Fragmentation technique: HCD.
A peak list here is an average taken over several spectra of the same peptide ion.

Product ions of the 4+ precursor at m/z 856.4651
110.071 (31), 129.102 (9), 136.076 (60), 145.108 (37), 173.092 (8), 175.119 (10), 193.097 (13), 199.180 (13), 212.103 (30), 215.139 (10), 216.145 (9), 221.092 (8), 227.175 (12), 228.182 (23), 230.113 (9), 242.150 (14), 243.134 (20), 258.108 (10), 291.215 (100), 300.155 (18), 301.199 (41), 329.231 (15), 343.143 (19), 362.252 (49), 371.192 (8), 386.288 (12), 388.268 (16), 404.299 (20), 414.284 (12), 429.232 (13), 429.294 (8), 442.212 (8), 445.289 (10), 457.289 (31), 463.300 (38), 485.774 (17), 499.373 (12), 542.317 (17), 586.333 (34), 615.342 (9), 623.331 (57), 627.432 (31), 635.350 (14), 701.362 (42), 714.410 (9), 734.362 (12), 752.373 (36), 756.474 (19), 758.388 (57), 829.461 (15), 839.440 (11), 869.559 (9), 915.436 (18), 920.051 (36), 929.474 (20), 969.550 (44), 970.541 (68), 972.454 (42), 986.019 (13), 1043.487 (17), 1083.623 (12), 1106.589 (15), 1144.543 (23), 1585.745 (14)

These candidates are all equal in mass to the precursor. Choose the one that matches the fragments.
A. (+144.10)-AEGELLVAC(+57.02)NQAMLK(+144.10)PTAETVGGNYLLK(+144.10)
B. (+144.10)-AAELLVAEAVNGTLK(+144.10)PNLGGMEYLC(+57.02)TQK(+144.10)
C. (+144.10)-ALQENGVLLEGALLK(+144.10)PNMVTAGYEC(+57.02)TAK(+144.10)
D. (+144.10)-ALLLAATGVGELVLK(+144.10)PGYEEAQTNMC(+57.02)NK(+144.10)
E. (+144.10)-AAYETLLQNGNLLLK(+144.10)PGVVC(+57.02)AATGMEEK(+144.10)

Which one? C, (+144.10)-ALQENGVLLEGALLK(+144.10)PNMVTAGYEC(+57.02)TAK(+144.10).

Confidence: very strong, 99%
Peak identities:
- 136.076: immonium Y
- 145.108: intact tag
- 173.092: int TA
- 193.097: int GY-CO
- 199.180: int LL-CO
- 212.103: int PN
- 215.139: int LE-CO
- 216.145: b1
- 221.092: int GY
- 227.175: int LL
- 230.113: int TAG
- 242.150: int LQ
- 243.134: int LE
- 258.108: int QE
- 291.215: y1
- 300.155: int LEG
- 329.231: b2
- 343.143: int PNM
- 362.252: y2
- 371.192: int LQE
- 386.288: int LK(+144.10)
- 429.294: a3
- 442.212: int PNMV
- 445.289: y3-H2O
- 457.289: b3
- 463.300: y3
- 499.373: int LLK(+144.10)
- 586.333: b4
- 615.342: int K(+144.10)PNM
- 623.331: y4
- 734.362: y5-H2O
- 752.373: y5
- 839.440: b7-NH3
- 915.436: y6
- 929.474: y14 2+
- 969.550: b8
- 972.454: y7
- 986.019: y15 2+
- 1043.487: y8
- 1106.589: y18 2+
- 1144.543: y9
- 1585.745: y13